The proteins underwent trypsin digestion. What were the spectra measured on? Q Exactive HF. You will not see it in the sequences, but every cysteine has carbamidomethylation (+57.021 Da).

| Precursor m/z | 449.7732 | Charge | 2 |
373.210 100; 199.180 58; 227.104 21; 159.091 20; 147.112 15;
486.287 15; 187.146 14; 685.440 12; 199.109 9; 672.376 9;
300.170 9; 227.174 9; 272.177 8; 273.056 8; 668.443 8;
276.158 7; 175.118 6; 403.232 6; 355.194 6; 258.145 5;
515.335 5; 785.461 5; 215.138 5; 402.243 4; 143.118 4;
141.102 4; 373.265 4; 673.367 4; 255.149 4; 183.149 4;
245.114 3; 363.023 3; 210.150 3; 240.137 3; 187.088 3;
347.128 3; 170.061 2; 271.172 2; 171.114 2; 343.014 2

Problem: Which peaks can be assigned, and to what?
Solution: 147.112 y1 +K, 276.158 y2 +E, 373.210 y3 +P, 486.287 y4 +L, 672.376 y5 +W, 785.461 y6 +L, 227.174 b2 +LL, 258.145 y2-H2O, 355.194 y3-H2O, 199.180 a2, 199.109 int(PE-CO), 227.104 int(PE), 272.177 int(LW-CO), 300.170 int(LW), 159.091 immonium W

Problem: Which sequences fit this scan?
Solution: LLWLPEK, probability 99%

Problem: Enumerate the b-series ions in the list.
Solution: b2.

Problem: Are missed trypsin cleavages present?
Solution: No, none.

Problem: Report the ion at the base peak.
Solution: Identity of m/z 373.210: y3 - the last 3 residues (PEK), charge 1+.